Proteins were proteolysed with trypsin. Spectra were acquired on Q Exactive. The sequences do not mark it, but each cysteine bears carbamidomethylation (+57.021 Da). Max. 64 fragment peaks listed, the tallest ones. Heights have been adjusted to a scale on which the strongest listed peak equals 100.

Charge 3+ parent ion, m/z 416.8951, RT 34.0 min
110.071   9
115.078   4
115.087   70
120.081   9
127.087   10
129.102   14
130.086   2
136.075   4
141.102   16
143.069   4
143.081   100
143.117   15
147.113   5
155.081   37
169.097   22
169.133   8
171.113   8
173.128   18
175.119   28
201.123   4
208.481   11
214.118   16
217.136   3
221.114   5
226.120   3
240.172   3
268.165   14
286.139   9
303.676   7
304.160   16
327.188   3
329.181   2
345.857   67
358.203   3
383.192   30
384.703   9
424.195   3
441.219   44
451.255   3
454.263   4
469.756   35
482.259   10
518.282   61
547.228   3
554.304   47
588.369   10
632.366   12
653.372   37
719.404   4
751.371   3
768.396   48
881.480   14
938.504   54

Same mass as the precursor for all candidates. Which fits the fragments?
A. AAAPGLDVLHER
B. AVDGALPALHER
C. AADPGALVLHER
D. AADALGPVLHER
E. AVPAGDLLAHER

A, sequence AAAPGLDVLHER.

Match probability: 99%
Annotated peaks: 175.119 (y1 +R), 304.160 (y2 +E), 441.219 (y3 +H), 221.114 (y3++), 554.304 (y4 +L), 653.372 (y5 +V), 327.188 (y5++), 768.396 (y6 +D), 384.703 (y6++), 881.480 (y7 +L), 938.504 (y8 +G), 469.756 (y8++), 518.282 (y9++ +P), 345.857 (y9+++), 143.081 (b2 +AA), 214.118 (b3 +A), 424.195 (y3-NH3), 751.371 (y6-NH3), 115.087 (a2), 127.087 (int(PG-CO)), 141.102 (int(AP-CO)), 143.117 (int(GL-CO)), 155.081 (int(PG)), 169.097 (int(AP)), 171.113 (int(GL)), 226.120 (int(APG)), 268.165 (int(PGL)), 286.139 (int(GLD)), 383.192 (int(PGLD)), 482.259 (int(PGLDV)), 110.071 (immonium H)